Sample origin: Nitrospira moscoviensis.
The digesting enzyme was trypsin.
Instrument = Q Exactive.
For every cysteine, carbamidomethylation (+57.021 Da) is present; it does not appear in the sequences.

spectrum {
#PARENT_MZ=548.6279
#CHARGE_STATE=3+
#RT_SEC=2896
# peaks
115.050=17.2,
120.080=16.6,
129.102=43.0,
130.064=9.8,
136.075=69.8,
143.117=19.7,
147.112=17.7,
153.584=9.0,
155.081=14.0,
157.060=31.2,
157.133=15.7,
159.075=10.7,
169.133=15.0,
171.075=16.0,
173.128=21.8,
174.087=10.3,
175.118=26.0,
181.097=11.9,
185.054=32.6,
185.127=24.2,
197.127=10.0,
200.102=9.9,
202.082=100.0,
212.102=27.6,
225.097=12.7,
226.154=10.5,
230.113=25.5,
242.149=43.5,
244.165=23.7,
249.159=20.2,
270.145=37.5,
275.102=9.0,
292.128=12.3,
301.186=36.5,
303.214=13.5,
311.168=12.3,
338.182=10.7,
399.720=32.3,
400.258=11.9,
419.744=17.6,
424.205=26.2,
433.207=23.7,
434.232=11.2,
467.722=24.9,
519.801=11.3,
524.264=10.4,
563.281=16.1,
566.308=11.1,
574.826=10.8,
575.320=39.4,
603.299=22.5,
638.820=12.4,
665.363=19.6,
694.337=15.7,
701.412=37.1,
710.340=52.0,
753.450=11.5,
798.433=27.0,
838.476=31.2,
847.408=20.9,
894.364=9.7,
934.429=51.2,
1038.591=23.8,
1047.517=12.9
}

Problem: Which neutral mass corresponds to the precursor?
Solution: From (m/z − 1.00728) × 3 we get 1642.862 Da.

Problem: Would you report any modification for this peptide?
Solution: No, there is none to report.

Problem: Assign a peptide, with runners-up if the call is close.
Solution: SNLYQSLHTTVVGPK
Probability: 0.99

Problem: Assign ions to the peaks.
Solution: y1-H2O at 129.102 | immonium Y at 136.075 | y1 at 147.112 | a2 at 174.087 | b2-NH3 at 185.054 | b2 at 202.082 | y2-H2O at 226.154 | y2 at 244.165 | y3 at 301.186 | int SLH at 338.182 | y4 at 400.258 | y8 2+ at 419.744 | y10 2+ at 519.801 | y11-H2O 2+ at 574.826 | y11-NH3 2+ at 575.320 | y12 2+ at 665.363 | y7 at 701.412 | y8 at 838.476 | y10 at 1038.591
Likely interfering peptide: AGLQASAISHFETGTR, 3+, precursor 549.28. Ions: y1 at 175.118 | b3 at 242.149 | y4 at 434.232 | y5 at 563.281 | y6 at 710.340 | y7 at 847.408 | y8 at 934.429 | y9 at 1047.517